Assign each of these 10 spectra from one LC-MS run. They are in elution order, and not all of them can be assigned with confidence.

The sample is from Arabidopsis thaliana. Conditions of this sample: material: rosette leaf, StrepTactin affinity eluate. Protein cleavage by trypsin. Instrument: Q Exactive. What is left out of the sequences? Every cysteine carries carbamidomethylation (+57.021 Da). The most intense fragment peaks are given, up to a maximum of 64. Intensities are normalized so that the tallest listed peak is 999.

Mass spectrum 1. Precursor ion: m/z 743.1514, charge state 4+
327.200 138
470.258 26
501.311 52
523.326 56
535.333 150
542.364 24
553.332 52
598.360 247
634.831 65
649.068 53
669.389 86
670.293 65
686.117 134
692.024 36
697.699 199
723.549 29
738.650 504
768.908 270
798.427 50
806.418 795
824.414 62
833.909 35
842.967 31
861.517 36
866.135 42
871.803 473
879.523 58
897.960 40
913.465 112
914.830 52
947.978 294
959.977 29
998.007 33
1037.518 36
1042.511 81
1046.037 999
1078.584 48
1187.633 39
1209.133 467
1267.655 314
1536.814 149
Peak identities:
- 501.31: y4
- 598.36: y5
- 669.39: y6
- 798.43: y7
- 913.47: y8
- 1042.51: y9
- 1267.66: y11
- 1536.81: y14
- 768.91: y14++
- 947.98: y17++
- 1046.04: y19++
- 697.70: y19+++
- 1209.13: y22++
- 806.42: y22+++
- 871.80: y24+++
- 553.33: b5
- 879.52: b8
- 824.41: y15-H2O++
- 1037.52: y19-NH3++
- 535.33: b5-H2O
- 861.52: b8-H2O
- 842.97: b16-H2O++
- 738.65: precursor-H2O++++
- 523.33: int PVPTK
Best candidate: EVKPVPTKPVTQEPTAPKEDEAPPKEK (90%)
Matched intensity: 86% | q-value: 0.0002 | Observed mass: 2968.576 Da | Order taken from the database: E1-K3, P4-V5, P6-K8, P9-V10, T11-E13, P14-A16, P17-K18, P24-K27

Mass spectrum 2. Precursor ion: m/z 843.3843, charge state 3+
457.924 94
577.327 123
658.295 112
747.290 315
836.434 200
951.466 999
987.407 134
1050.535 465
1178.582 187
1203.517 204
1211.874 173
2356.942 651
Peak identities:
- 577.33: y5
- 836.43: y8
- 951.47: y9
- 1050.54: y10
- 1178.58: y11
- 1203.52: b12
Best candidate: ANAASDEKEAESM(ox)QVDSTATTVEK (90%)
Matched intensity: 60% | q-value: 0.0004 | Observed mass: 2527.131 Da | Order taken from the database: A1-S12, S17-A19, T20-K24

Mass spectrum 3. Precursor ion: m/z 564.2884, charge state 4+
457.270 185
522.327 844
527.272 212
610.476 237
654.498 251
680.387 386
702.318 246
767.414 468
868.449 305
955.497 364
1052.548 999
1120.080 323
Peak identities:
- 680.39: y6
- 767.41: y7
- 955.50: y9
- 1052.55: y10
Best candidate: SQVSVAADKNMAPSTSGTPIHR (60%)
Observed mass: 2253.124 Da

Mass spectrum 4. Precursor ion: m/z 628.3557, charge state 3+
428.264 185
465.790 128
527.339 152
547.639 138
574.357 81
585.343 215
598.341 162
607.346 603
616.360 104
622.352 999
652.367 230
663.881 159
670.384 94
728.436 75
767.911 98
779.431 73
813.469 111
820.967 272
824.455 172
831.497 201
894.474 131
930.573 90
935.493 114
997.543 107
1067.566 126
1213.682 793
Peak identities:
- 574.36: y5
- 831.50: y7
- 930.57: y8
- 465.79: y8++
- 1213.68: y11
- 607.35: y11++
- 663.88: y12++
- 820.97: y15++
- 585.34: y16+++
- 670.38: b6
- 824.46: b8
- 598.34: y11-H2O++
- 652.37: b6-H2O
- 935.49: b9-H2O
- 622.35: precursor-H2O+++
Best candidate: ELGEKIPGEVKEKVEAK (90%)
Matched intensity: 77% | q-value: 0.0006 | Observed mass: 1882.045 Da | Order taken from the database: G3-K5, P7-G8, K11-E12, K13-K17

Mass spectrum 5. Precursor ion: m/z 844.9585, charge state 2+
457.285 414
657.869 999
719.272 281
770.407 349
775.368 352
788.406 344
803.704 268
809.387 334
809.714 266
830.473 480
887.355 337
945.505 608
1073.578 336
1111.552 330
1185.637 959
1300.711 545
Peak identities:
- 830.47: y7
- 945.51: y8
- 1073.58: y9
- 1300.71: y11
- 1185.64: b11
Best candidate: SMGINLKDARVEVEK (90%)
Matched intensity: 41% | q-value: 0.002 | Observed mass: 1687.902 Da | Order taken from the database: S1-I4, N5-L6, A9-V11, E12-K15

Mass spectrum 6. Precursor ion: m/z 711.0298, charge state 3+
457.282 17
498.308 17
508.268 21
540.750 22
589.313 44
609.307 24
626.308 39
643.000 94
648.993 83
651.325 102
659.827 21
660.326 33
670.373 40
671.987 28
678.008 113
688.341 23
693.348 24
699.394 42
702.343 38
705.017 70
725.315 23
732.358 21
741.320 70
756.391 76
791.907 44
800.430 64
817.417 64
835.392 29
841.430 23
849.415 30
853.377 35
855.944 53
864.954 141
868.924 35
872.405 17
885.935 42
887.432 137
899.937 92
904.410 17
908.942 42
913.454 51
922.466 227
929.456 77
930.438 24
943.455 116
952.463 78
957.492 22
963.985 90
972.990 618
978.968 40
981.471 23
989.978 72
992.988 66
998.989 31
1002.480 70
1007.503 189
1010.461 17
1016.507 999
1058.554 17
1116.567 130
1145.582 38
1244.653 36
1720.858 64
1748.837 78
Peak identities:
- 498.31: y4
- 756.39: y6
- 887.43: y7
- 508.27: y8++
- 800.43: y13++
- 864.95: y14++
- 922.47: y15++
- 972.99: y16++
- 648.99: y16+++
- 1016.51: y17++
- 678.01: y17+++
- 1244.65: b11
- 992.99: b17++
- 855.94: y14-H2O++
- 913.45: y15-H2O++
- 963.99: y16-H2O++
- 1007.50: y17-H2O++
Best candidate: VSTDESDRLLKMEETLHK (99%)
Matched intensity: 58% | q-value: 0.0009 | Observed mass: 2130.068 Da | Order taken from the database: S6-L10, T15-H17

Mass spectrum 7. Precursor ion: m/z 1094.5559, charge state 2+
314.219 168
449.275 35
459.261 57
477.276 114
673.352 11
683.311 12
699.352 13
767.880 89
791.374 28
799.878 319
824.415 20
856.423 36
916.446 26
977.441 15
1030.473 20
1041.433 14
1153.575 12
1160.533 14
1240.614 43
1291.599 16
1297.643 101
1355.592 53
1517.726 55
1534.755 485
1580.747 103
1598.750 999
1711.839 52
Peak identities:
- 459.26: y4
- 673.35: y6
- 916.45: y8
- 1030.47: y9
- 1240.61: y11
- 1297.64: y12
- 1598.75: y15
- 799.88: y15++
- 1711.84: y16
- 856.42: y16++
- 477.28: b4
- 1534.76: y15-CH4SO
- 1580.75: y15-H2O
- 767.88: y15-CH4SO++
- 791.37: y15-NH3++
- 449.28: a4
Best candidate: SILYIPGM(ox)GPLNNEDVTNPK (90%)
Matched intensity: 87% | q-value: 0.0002 | Observed mass: 2187.097 Da | Order taken from the database: S1-Y4, P6-M8, P10-L11, N13-E14, D15-V16, T17-K20

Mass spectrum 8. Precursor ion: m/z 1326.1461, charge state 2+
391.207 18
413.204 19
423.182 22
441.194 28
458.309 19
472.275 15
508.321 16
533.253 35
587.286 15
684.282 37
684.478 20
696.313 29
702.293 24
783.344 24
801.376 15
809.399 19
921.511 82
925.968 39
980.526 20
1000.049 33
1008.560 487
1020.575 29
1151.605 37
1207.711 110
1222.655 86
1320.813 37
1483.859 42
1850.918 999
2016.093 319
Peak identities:
- 508.32: y4
- 921.51: y8
- 1020.58: y9
- 1151.61: y10
- 1222.66: y11
- 1850.92: y17
- 925.97: y17++
- 702.29: b6
- 801.38: b7
- 441.19: b4-NH3
- 684.28: b6-H2O
- 783.34: b7-H2O
Best candidate: QETVEDVPCGNTVAMVGLDQFITK (90%)
Matched intensity: 53% | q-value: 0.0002 | Observed mass: 2650.278 Da | Order taken from the database: Q1-D6, P8-V13, G17-Q20, F21-K24

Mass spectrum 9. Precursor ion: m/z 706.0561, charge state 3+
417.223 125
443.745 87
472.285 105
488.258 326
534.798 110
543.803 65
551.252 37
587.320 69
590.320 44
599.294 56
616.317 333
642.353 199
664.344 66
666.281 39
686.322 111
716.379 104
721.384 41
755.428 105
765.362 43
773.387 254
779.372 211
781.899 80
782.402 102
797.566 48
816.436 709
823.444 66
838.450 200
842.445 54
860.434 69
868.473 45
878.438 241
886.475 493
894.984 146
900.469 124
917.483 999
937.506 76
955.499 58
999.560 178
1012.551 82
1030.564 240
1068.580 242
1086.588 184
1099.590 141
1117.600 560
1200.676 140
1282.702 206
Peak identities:
- 417.22: y3
- 616.32: y5
- 816.44: y7
- 917.48: y8
- 1030.56: y9
- 1117.60: y10
- 488.26: b4
- 587.32: b5
- 773.39: b7
- 886.48: b8
- 443.75: b8++
- 999.56: b9
- 1086.59: b10
- 543.80: b10++
- 599.29: y5-NH3
- 686.32: y6-NH3
- 900.47: y8-NH3
- 1012.55: y9-H2O
- 1099.59: y10-H2O
- 868.47: b8-H2O
- 1068.58: b10-H2O
- 534.80: b10-H2O++
- 1282.70: b12-H2O
- 642.35: b12-NH3++
Best candidate: MLKDVGELLSLTLSQAQNR (99%)
Matched intensity: 74% | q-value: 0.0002 | Observed mass: 2115.146 Da | Order taken from the database: M1-D4, G6-E7, L13-S14, Q15-A16, Q17-R19

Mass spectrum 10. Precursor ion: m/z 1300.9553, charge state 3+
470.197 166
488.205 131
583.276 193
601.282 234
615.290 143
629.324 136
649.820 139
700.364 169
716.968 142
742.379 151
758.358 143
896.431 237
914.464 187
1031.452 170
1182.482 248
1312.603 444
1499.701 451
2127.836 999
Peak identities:
- 488.21: b5
- 601.28: b6
- 700.36: b7
- 914.46: b9
- 1499.70: b15
- 470.20: b5-H2O
- 583.28: b6-H2O
- 896.43: b9-H2O
- 629.32: int PTTSLE
Best candidate: EGDSVIVDVDAEGNVTVLNGGSGTPTTSLEEQEDSLPVA (60%)
Observed mass: 3899.844 Da